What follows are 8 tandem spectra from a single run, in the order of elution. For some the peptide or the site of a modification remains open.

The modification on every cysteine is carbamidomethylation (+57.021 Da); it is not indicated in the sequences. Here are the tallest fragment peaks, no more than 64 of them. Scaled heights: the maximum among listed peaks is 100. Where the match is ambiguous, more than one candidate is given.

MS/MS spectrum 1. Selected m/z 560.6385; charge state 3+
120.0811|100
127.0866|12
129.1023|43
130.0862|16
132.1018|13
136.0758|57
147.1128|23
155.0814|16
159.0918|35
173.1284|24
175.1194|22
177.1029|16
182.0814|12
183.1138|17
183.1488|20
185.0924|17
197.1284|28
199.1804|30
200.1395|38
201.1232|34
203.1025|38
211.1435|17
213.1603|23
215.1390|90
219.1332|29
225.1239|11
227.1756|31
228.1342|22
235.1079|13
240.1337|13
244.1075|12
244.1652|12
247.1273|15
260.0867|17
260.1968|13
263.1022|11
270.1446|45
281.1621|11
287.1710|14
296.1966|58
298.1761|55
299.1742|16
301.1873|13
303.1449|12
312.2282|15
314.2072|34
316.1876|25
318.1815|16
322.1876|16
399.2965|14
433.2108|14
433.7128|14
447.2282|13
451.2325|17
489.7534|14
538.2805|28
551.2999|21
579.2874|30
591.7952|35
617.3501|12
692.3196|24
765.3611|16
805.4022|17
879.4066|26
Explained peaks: none made
Top candidate: unknown

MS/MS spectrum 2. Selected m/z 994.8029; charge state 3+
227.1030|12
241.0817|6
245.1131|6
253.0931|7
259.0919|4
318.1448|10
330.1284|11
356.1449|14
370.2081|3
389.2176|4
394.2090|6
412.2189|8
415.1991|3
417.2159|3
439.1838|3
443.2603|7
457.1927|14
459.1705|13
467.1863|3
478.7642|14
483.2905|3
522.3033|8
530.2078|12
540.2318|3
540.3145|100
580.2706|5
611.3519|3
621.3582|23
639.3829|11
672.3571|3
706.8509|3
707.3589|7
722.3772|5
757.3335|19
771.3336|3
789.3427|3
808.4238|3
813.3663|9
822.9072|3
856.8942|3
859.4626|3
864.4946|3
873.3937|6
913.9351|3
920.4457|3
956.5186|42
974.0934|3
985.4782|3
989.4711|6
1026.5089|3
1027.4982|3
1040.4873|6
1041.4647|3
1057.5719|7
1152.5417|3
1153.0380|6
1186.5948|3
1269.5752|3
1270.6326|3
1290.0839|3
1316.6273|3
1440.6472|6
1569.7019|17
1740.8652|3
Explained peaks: 253.09 [b2] | 467.19 [b4] | 580.27 [b5] | 856.89 [b15(2+)] | 1026.51 [y9] | 1152.54 [y20(2+)] | 1153.04 [y20(2+) 13C] | 1270.63 [y11] | 1290.08 [b22(2+)]
Top candidate: DHVDIVHDDEHSSLILMHCPLDLSGK
Confidence: moderate
Could also be: n/a

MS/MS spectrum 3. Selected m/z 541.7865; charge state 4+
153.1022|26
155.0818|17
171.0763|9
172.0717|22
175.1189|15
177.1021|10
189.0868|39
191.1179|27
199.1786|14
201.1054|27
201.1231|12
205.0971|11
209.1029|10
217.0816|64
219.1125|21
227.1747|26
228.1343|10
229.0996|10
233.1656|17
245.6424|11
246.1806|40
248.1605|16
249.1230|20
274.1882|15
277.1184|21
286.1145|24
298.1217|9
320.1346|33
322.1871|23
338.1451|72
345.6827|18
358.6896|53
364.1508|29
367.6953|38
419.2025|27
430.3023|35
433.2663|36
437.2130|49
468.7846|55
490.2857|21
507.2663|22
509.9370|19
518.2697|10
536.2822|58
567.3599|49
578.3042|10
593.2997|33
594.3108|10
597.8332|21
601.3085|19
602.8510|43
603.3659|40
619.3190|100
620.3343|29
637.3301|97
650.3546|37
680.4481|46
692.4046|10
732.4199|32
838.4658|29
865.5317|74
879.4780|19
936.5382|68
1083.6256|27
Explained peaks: none made
Top candidate: no peptide assigned

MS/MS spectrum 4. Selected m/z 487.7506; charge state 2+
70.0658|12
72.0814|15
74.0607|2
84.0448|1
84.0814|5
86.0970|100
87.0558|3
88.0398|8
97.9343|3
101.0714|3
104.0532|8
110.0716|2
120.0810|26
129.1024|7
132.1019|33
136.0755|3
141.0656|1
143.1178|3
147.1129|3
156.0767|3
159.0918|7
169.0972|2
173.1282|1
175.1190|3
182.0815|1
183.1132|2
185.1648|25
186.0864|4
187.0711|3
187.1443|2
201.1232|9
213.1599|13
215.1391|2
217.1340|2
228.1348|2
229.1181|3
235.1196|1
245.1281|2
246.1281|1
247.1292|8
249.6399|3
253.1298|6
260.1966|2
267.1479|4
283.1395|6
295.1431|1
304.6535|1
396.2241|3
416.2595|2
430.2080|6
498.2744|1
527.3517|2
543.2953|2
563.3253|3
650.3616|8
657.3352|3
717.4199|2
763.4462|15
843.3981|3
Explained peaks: none made
Top candidate: unknown

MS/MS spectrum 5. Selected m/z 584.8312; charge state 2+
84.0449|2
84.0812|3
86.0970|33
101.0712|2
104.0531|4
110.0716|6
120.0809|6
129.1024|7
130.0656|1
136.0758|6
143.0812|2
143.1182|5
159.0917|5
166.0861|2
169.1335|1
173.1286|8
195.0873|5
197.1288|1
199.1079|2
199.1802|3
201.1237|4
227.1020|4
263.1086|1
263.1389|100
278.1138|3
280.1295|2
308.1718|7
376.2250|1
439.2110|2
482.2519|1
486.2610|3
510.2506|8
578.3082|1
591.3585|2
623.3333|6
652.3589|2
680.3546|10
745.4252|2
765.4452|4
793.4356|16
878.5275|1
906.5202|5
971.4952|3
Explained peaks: none made
Top candidate: no confident match

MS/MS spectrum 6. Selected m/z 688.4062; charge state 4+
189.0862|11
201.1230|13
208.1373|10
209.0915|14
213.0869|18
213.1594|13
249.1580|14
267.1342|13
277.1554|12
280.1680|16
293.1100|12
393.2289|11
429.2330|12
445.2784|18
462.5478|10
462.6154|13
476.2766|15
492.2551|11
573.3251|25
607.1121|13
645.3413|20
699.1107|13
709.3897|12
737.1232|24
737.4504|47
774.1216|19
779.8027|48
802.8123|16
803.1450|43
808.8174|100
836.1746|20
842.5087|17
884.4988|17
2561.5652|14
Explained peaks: none made
Top candidate: unassigned

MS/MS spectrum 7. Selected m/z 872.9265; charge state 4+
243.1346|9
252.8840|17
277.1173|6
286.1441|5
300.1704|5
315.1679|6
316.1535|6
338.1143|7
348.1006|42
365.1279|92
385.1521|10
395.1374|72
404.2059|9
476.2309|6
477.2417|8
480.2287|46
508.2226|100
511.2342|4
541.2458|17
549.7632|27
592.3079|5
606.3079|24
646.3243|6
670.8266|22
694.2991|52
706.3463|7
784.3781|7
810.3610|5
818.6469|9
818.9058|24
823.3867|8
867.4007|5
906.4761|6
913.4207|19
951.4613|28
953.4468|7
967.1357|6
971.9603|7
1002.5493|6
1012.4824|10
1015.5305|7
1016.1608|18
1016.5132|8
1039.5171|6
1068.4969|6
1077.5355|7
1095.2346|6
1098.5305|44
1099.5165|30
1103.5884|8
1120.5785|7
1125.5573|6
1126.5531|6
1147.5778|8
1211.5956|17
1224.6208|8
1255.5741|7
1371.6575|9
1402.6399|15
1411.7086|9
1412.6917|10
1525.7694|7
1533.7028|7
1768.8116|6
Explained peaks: none made
Top candidate: no confident match

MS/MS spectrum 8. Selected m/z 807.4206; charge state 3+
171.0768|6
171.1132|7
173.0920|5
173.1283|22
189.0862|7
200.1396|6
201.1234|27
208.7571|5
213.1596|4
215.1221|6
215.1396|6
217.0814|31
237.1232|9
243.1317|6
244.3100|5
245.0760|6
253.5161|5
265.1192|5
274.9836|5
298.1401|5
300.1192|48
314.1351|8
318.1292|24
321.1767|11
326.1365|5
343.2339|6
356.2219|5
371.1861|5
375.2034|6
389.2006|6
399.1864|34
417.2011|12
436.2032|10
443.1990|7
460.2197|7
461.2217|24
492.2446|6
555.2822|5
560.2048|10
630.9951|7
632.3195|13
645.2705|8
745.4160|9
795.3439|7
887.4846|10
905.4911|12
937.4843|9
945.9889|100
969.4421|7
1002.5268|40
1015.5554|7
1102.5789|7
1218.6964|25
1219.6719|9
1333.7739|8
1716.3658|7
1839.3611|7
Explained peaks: 173.13 [internal TV-CO] | 189.09 [a2] | 201.12 [internal TV] | 213.16 [internal VL] | 217.08 [b2] | 245.08 [internal DE] | 300.12 [b3-H2O] | 318.13 [b3] | 321.18 [y3] | 389.20 [a4] | 399.19 [b4-H2O] | 417.20 [b4] | 436.20 [y4] | 560.20 [internal PSDEM] | 887.48 [y8-H2O] | 905.49 [y8] | 937.48 [y17-NH3(2+)] | 945.99 [y17(2+)] | 1002.53 [y18(2+)] | 1102.58 [y20(2+)] | 1218.70 [y11]
Top candidate: TDTVLPSDEMLSLIDKLIDSSK
Confidence: strong
Could also be: n/a
Calculated mass: 2419.2404 Da
From protein: Mevalonate kinase (NEMVEDRAFT_v1g245688, A7SJK4)
Organism: Nematostella vectensis
Residues the ladder does not order: T1-D2, P6-L11, S12-I14, D15-I18, S20-K22

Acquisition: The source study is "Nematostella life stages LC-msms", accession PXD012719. Sample organism: Nematostella vectensis. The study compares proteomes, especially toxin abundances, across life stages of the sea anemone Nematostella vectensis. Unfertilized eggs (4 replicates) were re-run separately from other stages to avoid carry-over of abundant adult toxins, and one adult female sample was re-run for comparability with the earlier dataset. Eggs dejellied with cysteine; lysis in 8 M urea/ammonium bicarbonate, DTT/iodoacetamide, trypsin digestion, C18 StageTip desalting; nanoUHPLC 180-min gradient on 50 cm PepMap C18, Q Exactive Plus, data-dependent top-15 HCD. Cleavage enzyme: trypsin. Fragmented by HCD.